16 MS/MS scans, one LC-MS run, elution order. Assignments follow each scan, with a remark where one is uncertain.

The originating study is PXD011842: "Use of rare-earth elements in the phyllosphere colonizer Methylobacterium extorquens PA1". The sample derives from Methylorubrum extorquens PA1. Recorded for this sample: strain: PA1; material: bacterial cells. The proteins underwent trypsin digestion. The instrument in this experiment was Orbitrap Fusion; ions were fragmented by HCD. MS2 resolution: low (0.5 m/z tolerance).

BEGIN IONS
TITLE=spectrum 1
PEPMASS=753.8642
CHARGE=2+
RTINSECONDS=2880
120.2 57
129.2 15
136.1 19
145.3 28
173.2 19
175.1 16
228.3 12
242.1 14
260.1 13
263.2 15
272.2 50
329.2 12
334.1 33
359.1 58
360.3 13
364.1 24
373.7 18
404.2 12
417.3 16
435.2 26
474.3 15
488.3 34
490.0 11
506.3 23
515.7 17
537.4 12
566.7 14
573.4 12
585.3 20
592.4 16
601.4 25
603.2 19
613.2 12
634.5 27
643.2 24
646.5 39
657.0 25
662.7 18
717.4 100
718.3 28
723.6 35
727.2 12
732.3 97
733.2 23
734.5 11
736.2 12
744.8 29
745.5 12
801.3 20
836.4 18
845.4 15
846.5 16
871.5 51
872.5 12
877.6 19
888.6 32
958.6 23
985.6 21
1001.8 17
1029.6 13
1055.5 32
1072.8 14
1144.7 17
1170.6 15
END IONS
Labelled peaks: no ion series assigned
Candidate sequences: no reliable match

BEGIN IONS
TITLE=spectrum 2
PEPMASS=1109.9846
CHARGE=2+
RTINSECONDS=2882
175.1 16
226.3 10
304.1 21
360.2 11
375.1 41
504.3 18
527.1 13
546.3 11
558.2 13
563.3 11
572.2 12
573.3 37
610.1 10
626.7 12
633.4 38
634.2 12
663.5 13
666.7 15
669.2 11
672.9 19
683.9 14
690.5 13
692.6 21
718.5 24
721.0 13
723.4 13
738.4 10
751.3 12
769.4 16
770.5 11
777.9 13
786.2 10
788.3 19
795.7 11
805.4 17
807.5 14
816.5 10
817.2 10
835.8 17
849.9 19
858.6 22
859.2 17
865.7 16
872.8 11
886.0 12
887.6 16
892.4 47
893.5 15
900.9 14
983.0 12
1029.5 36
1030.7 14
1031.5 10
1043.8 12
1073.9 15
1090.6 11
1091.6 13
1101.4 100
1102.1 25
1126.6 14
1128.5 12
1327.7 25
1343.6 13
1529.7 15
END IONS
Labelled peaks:
y1 175.1
b2 304.1
y3 360.2
b3 375.1
b4 504.3
y5 546.3
a5 563.3
b5-18 573.3
y6 633.4
y6 iso1 634.2
b6 690.5
b8-18 or y17^2 858.6
y9 892.4
y9 iso1 893.5
y10 1029.5
y10 iso1 1030.7
b10 1091.6
prec-18^2 1101.4
y11 1128.5
b12 1327.7
y13 1343.6
y15 1529.7
Candidate sequences: {"(fo)-QFAESVGENTVHGSDSADNAR": "fairly high"}

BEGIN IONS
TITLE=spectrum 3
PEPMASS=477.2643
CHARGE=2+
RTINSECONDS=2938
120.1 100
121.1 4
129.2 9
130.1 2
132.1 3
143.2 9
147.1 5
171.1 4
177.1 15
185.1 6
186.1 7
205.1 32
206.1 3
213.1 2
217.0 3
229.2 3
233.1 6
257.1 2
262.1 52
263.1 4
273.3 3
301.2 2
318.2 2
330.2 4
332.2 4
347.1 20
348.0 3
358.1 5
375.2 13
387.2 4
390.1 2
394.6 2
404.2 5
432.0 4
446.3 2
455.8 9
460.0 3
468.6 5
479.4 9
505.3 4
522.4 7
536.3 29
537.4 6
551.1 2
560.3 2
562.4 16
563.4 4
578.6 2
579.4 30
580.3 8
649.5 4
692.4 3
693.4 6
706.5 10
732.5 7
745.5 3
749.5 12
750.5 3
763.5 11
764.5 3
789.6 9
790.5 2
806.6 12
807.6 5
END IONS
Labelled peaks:
y1-18 129.2
y1 147.1
a2 177.1
b2 205.1
b3 or y4^2 262.1
y2-17 301.2
y2 318.2
y6^2 or a4 347.1
y3 or b4 375.2
y4-17 505.3
y4 522.4
y5-17 562.4
y5-17 iso1 563.4
y5 579.4
y5 iso1 580.3
y6 692.4
y7-17 732.5
y7 749.5
y7 iso1 750.5
y8-17 or b8-18 789.6
y8 806.6
y8 iso1 807.6
Candidate sequences: {"FGGLGFGK(carb)K": "fairly high"}

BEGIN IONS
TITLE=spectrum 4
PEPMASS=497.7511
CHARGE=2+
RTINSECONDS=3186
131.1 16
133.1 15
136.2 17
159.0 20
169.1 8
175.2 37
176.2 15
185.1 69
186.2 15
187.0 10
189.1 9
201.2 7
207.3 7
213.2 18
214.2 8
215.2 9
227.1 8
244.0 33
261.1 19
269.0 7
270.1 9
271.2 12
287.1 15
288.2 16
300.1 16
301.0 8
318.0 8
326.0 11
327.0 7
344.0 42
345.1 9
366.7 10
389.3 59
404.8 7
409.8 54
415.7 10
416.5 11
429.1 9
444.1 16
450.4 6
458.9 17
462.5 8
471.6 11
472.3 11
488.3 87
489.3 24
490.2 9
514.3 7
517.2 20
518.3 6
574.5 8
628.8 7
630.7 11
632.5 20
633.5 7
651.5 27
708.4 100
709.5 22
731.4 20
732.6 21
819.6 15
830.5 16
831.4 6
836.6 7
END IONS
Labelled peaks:
a1 131.1
Y immonium 136.2
b1 159.0
y1 175.2
b2-18 269.0
b2-17 270.1
y2-17 271.2
b2 287.1
y2 288.2
b3 344.0
y3 389.3
y7-18^2 409.8
y4 488.3
y4 iso1 489.3
y5 651.5
y6 708.4
y6 iso1 709.5
y7 836.6
Candidate sequences: {"(carb)-DQGYVTLR": "fairly high"}

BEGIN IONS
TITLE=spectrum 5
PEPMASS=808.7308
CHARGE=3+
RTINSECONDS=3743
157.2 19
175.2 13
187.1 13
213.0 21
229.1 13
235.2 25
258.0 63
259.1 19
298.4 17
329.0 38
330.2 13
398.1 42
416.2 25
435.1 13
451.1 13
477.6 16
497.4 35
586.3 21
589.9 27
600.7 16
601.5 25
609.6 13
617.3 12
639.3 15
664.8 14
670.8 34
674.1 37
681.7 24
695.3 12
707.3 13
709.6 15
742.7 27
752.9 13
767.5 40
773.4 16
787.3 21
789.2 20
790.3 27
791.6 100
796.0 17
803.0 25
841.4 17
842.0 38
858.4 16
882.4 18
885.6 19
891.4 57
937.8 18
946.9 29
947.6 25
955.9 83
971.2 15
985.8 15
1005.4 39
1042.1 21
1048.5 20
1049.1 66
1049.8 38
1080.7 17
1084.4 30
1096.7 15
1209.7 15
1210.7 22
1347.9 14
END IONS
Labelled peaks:
y1-18 157.2
y1 175.2
y2-17 229.1
b2 258.0
b3 329.0
b4-18 398.1
b4 416.2
b12^2 or y12-18^2 664.8
y12^2 674.1
y13^2 742.7
y7 767.5
prec-18^3 803.0
y15^2 841.4
y8 882.4
y16^2 891.4
y17^2 955.9
y18^2 1005.4
y19^2 1048.5
y20^2 1084.4
y10 1096.7
y11 1209.7
Candidate sequences: {"(carb)-DVASVEVTPHHLTIDGTEAYAR": "medium"}

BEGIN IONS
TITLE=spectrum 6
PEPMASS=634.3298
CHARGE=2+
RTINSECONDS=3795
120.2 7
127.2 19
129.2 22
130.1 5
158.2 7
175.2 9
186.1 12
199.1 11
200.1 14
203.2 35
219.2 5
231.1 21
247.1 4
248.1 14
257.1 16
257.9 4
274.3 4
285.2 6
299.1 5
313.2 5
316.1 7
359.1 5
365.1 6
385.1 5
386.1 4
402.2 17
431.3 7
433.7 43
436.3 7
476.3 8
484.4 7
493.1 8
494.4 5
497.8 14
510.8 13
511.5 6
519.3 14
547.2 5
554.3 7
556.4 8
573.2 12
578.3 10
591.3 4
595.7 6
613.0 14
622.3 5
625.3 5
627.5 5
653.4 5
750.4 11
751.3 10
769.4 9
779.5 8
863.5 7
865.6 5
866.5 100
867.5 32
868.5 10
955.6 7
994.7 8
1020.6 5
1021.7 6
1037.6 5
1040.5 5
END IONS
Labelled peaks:
F immonium 120.2
y1-18 129.2
a2 203.2
b2 231.1
y3 365.1
b3 402.2
y8^2 433.7
y4 436.3
y9^2 519.3
y6 622.3
y7 769.4
y8 866.5
y8 iso1 867.5
y9-17 1020.6
y9 1037.6
Candidate sequences: {"MVK(carb)PFADAAFK": "medium", "(carb)-MVKPFADAAFK": "very low"}
Positional isomers that this scan does not fully resolve.

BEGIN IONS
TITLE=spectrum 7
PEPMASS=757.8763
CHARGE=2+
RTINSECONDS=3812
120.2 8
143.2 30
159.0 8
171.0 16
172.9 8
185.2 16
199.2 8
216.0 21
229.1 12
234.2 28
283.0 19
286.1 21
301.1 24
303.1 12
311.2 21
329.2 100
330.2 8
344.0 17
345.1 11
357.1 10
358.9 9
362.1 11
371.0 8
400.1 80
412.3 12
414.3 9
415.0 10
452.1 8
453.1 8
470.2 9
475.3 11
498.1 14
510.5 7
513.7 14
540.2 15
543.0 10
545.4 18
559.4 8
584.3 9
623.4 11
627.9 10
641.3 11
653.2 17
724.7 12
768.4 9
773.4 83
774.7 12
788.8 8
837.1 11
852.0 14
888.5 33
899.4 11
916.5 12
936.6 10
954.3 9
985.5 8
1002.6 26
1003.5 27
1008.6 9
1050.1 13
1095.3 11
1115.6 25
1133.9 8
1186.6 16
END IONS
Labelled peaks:
b1 159.0
b2 216.0
y2 234.2
a3 301.1
b3-18 311.2
b3 329.2
b4 400.1
y4 475.3
y7 773.4
y8 888.5
y9-17 985.5
y9 1002.6
y10 1115.6
y11 1186.6
Candidate sequences: {"(carb)-DGLALNDPNSLQSK": "fairly high"}

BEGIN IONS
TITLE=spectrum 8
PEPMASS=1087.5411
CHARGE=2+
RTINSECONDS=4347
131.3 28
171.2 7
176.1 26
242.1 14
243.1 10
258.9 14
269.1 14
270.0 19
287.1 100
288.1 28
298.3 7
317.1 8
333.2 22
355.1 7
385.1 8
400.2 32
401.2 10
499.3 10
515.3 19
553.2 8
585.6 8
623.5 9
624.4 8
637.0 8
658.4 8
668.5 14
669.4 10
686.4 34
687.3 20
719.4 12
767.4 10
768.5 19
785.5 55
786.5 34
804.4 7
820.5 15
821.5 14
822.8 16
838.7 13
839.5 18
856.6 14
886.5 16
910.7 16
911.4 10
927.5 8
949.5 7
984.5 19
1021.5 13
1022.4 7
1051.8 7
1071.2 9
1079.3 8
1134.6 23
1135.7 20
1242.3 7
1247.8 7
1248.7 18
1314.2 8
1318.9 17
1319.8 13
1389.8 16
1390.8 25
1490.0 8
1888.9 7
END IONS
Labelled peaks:
b2-18 269.1
b2-17 270.0
b2 287.1
y2 333.2
b3 400.2
b3 iso1 401.2
b4 515.3
a6 658.4
b6-18 668.5
b6 686.4
y6 719.4
b7-18 767.4
b7-17 768.5
b7 785.5
b7 iso1 786.5
y7 820.5
b8-17 839.5
b8 856.6
b9 927.5
y8 949.5
y10 1134.6
y10 iso1 1135.7
y11 1247.8
y12 1318.9
y12 iso1 1319.8
y13 1389.8
Candidate sequences: {"(cam)-TQLDGNVAALNAETGETVWK": "medium"}

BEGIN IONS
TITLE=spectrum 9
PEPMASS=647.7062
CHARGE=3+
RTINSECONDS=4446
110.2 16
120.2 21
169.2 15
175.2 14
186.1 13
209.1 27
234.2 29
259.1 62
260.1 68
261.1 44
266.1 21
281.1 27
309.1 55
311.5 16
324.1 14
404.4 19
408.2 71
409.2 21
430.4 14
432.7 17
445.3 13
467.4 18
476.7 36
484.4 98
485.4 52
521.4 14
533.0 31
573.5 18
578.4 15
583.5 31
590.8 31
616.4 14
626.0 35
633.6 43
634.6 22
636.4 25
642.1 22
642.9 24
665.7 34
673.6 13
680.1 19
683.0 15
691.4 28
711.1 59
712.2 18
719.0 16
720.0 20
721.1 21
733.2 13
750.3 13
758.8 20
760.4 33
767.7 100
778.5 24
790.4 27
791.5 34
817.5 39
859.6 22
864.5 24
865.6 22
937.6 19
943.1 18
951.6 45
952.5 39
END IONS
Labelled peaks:
H immonium 110.2
y1 175.2
a3 281.1
b3 309.1
y7^2 404.4
b4 408.2
b4 iso1 409.2
b9-18^2 430.4
y4-17 or y9-18^2 467.4
y9^2 476.7
y4 484.4
b5 521.4
y10^2 533.0
b6 578.4
y5 583.5
y17^3 590.8
y12^2 626.0
prec-18^3 642.1
b14^2 680.1
b7 691.4
y14^2 711.1
b8-18 760.4
y15^2 767.7
b8 778.5
y7-17 790.4
y16^2 817.5
y8 864.5
y9 951.6
Candidate sequences: {"(carb)-GAHVIGLSVLSGSHVPLVR": "fairly high"}

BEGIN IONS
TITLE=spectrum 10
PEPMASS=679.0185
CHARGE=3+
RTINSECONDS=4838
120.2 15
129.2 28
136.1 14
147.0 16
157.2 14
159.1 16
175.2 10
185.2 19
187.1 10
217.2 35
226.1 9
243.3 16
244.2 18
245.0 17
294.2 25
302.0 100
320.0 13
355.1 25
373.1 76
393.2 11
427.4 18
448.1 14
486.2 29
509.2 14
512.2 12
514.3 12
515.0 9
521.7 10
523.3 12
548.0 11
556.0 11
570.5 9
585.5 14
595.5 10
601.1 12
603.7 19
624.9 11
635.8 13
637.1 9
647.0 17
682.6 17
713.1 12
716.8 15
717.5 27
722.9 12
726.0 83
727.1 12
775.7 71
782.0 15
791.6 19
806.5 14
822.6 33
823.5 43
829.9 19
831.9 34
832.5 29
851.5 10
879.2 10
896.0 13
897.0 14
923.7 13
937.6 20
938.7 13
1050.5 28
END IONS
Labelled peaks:
F immonium 120.2
y1 147.0
a2 217.2
y2 294.2
b3 302.0
b4-18 355.1
b4 373.1
y3 393.2
b5 486.2
y11^2 647.0
y12^2 682.6
y13^2 726.0
y14^2 775.7
y15^2 831.9
y17^2 896.0
y9 1050.5
Candidate sequences: {"(fo)-TDGALVSANKLDDTVNVFK": "fairly high"}

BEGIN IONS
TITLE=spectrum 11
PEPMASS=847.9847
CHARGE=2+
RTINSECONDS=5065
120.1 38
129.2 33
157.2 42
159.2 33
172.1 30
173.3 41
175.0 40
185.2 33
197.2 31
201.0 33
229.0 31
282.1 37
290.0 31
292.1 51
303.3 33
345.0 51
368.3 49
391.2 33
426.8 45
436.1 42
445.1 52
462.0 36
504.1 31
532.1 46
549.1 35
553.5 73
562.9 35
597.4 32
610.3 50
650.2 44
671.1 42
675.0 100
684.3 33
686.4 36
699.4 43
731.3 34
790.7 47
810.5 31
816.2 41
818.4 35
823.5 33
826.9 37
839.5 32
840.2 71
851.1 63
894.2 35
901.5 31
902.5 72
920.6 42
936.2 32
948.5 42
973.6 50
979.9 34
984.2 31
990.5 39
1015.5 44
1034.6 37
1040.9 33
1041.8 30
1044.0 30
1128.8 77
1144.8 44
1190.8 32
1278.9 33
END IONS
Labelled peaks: no ion series assigned
Candidate sequences: unknown

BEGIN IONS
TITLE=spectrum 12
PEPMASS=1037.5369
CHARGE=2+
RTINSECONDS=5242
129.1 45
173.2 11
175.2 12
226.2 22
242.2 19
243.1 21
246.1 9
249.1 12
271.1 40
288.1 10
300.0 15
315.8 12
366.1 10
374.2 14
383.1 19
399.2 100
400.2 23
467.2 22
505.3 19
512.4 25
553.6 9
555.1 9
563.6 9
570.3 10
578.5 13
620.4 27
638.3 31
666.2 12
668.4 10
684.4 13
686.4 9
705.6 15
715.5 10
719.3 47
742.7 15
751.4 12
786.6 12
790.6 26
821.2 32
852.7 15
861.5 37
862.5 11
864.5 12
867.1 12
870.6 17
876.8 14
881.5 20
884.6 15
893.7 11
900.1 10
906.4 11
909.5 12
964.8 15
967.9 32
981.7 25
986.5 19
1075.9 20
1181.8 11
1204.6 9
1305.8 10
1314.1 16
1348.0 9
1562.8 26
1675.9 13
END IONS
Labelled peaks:
a1 129.1
y1 175.2
b2 271.1
y3 374.2
b3 399.2
b3 iso1 400.2
y4 505.3
b4 512.4
y5 620.4
b6-18 638.3
y6 719.3
b7-18 751.4
y7 790.6
y8 861.5
y8 iso1 862.5
b8 870.6
y17-18^2 893.7
b9-18 981.7
y11 1204.6
y12 1305.8
y15 1562.8
y16 1675.9
Candidate sequences: {"(cam)-VNQIGSLTETLAAVDMAQR": "medium"}

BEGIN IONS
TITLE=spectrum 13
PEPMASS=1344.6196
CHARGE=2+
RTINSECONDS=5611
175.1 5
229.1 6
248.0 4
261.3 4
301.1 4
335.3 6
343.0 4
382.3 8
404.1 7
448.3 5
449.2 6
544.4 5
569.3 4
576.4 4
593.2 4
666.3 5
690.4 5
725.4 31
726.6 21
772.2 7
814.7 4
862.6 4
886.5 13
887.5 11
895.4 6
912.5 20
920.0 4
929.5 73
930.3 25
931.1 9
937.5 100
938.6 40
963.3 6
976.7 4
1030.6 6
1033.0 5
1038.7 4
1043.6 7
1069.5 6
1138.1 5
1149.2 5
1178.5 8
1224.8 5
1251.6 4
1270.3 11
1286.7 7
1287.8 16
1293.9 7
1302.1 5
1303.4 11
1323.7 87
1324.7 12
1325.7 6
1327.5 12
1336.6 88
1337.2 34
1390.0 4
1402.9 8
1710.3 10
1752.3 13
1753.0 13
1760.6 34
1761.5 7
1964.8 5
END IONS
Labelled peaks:
y1 175.1
y2-17 229.1
b3 335.3
y4 404.1
b4 448.3
a5 576.4
y7 725.4
b7 814.7
b8-17 912.5
b8 929.5
y9 937.5
y9 iso1 938.6
y12 1286.7
b12 1287.8
prec-17^2 1336.6
b13 1402.9
Candidate sequences: {"(carb)-AYGLRPIDGPFGDFSDPDGYTSAAR": "very low"}

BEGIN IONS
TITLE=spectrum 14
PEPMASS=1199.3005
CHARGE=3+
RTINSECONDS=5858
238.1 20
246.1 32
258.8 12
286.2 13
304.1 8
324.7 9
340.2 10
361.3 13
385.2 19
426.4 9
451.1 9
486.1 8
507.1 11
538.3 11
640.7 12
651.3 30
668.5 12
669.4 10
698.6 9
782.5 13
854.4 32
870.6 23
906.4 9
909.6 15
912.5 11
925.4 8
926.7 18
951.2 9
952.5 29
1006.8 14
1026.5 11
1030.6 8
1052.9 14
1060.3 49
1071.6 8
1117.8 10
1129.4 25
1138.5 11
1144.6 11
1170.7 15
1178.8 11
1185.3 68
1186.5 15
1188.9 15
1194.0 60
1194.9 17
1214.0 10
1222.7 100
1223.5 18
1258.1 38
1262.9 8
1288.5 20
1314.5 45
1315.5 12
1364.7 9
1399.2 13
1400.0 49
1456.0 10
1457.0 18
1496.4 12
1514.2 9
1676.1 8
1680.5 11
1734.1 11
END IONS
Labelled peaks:
b2 238.1
y2 246.1
y3 361.3
b3 385.2
b4 486.1
b8 or y23-18^3 870.6
y24^3 909.6
y9 1030.6
y18^2 1060.3
y29^3 1071.6
b30^3 1117.8
b21^2 1144.6
y22^2 1258.1
y23^2 1314.5
b13 1364.7
y25^2 1399.2
y26^2 1456.0
b30^2 1676.1
y15 1734.1
Candidate sequences: {"(carb)-HGFTSLLAVIAPNLPC(cam)KPNTLMFNKVTINDAR": "very low"}

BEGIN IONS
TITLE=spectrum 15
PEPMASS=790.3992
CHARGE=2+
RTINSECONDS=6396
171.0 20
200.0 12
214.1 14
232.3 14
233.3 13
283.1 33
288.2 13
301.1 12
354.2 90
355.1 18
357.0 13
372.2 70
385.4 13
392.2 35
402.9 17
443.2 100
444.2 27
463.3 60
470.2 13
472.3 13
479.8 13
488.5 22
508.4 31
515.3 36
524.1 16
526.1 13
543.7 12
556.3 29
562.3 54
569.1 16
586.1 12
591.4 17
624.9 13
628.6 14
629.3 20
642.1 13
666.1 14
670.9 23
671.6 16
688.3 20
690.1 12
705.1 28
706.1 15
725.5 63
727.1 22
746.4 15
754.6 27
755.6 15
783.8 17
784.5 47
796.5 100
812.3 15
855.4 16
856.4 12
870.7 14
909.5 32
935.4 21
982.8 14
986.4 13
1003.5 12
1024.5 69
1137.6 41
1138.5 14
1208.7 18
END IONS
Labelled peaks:
b2 214.1
y2 232.3
b3-18 283.1
b3 301.1
b4-18 354.2
b4-18 iso1 355.1
b4 372.2
y3 392.2
b5 443.2
b5 iso1 444.2
y4 463.3
b6 556.3
y5 562.3
y6 725.5
b8 784.5
y7 796.5
b9 855.4
y8 909.5
y9 1024.5
y10 1137.6
y10 iso1 1138.5
y11 1208.7
Candidate sequences: {"(carb)-LGSAALDLAYVAC(cam)GR": "fairly high"}

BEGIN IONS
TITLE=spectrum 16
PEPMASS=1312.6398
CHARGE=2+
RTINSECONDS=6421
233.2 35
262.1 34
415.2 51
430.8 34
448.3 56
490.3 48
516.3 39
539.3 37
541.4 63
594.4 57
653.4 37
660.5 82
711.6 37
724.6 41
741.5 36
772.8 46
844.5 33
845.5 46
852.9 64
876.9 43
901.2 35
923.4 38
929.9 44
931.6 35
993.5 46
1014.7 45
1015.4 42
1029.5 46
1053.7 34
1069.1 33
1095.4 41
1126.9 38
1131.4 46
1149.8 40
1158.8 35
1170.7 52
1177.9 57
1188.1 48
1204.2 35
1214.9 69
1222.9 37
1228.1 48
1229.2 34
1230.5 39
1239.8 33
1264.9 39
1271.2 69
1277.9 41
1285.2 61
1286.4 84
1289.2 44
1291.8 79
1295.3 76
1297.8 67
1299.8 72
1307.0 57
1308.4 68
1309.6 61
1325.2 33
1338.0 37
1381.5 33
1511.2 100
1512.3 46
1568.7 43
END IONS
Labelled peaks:
b2 262.1
b4 448.3
y4 490.3
y6 660.5
b6 724.6
y8 844.5
y10 1014.7
y11 1177.9
b11 1230.5
y12 1264.9
Candidate sequences: {"NFDAIYSYNAAESYGLAIAVLSDR selected as M+1": "fairly high"}